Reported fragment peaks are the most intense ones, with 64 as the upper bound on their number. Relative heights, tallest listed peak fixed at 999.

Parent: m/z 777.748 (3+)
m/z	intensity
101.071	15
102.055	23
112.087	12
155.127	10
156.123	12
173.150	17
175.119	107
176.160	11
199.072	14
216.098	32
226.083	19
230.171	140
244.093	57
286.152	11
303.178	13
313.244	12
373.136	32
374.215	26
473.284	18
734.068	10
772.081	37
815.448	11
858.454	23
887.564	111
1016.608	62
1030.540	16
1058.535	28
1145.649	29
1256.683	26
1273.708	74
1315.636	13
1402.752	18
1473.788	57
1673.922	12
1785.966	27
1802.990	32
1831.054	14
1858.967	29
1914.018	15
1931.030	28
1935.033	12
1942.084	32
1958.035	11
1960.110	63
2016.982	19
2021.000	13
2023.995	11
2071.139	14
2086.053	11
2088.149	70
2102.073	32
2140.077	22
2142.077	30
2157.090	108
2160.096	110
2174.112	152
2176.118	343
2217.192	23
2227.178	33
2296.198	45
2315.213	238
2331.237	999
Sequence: NEEQK[TMT6plex]AEQEEGK[TMT6plex]VAQR (0.99)
Mods: a TMT 6/10/11-plex tag on K5 and a TMT 6/10/11-plex tag on K12; Elemental formula: C91[13C]8H165N27[15N]2O35; Calculated monoisotopic mass: 2330.2232 Da; Matched intensity: 60%; Source protein: Pinin (PNN, Q9H307); Position in protein: 300-315; Organism: Homo sapiens; Neutral mass: 2330.222 Da
Assigned peaks: 101.07 [immonium Q]; 102.06 [immonium E]; 112.09 [immonium R-NH3]; 175.12 [y(1)]; 216.10 [a(2)]; 226.08 [b(2)-H2O]; 230.17 [cleaved tag]; 244.09 [b(2)]; 286.15 [y(2)-NH3]; 303.18 [y(2)]; 373.14 [b(3)]; 374.22 [y(3)]; 473.28 [y(4)]; 772.08 [parent-NH3^3+]; 858.45 [b(5)]; 887.56 [y(6)]; 1016.61 [y(7)]; 1030.54 [a(7)]; 1058.54 [b(7)]; 1145.65 [y(8)]; 1256.68 [y(9)-NH3]; 1273.71 [y(9)]; 1315.64 [b(9)]; 1402.75 [y(10)]; 1473.79 [y(11)]; 1831.05 [y(12)]; 1858.97 [b(12)]; 1942.08 [y(13)-NH3]; 1958.04 [b(13)]; 2071.14 [y(14)-NH3]; 2088.15 [y(14)]; 2217.19 [y(15)]; 2331.24 [parent]

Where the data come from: organism=Homo sapiens. The protein sample was treated with trypsin for digestion. Data acquired on Q Exactive HF-X. These are deconvoluted peaks, so an ion of higher charge, the precursor included, can appear at its 1+ m/z.